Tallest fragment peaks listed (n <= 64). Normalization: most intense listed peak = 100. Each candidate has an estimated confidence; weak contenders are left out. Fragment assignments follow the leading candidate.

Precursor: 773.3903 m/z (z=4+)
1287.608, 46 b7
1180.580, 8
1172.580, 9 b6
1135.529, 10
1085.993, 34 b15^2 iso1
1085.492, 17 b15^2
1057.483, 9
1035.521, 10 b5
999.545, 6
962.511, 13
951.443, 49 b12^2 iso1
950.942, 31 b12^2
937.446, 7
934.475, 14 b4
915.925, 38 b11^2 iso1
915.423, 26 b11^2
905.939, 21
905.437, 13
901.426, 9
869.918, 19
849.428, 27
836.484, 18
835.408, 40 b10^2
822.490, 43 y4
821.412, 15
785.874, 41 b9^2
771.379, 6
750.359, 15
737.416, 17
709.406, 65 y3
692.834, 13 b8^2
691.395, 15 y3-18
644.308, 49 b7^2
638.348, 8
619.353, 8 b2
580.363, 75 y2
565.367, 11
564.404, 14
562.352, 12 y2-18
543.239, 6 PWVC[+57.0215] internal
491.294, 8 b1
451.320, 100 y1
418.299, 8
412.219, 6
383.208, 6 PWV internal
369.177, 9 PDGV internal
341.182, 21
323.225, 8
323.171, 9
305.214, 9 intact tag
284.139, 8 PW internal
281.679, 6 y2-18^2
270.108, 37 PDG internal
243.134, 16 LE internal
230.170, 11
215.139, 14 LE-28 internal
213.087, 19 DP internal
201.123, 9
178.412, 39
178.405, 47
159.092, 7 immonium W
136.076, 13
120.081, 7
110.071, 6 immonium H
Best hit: [+304.2071]-WQWETHDPWVC[+57.0215]APDGVLEEK[+304.2071] (prob. 99%)
Modifications: a TMTpro tag on the N-terminus, carbamidomethylation on C11 and a TMTpro tag on K20 | Explained intensity: 68% | Bond coverage: 16 of 19 | Species: Homo sapiens | Neutral mass: 3089.532 Da | Order taken from the database: W3-E4, P13-G15

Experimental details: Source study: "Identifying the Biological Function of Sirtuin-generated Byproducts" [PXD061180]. The biological source of the sample is Homo sapiens. Sample conditions: strain: HCT116; material: cell lysate; extract: soluble fraction after 48-58 °C heat gradient; multiplexed treatments: water control, O-acetyl-ADP-ribose, ADP-ribose, nicotinamide, NAD, AMP (1 mM each). Digestion of the proteins employed trypsin. The mass spectrometer used was Orbitrap Fusion Lumos, with HCD as the fragmentation method.